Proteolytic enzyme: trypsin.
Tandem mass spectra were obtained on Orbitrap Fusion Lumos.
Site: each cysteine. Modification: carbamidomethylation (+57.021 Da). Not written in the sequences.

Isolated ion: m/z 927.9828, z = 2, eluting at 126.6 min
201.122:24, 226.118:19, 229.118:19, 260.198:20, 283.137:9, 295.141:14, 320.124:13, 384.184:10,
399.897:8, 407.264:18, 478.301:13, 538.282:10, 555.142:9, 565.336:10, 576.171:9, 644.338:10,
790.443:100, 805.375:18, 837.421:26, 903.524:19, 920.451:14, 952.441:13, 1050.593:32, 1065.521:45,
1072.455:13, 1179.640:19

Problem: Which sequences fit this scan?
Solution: DLFGDKEFLPQSAFLK (almost certain)

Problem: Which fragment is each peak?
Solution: y7 at 790.443; b9 at 1065.521; y9 at 1050.593; a2 at 201.122; y2 at 260.198; b2 at 229.118; y10 at 1179.640; internal PQ at 226.118; y8 at 903.524; b7 at 805.375; y3 at 407.264; b8 at 952.441; y4 at 478.301; internal FGD at 320.124; y5 at 565.336; internal PQSAFL at 644.338; internal PQSA at 384.184

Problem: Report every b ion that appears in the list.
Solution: b2, b7, b8 and b9.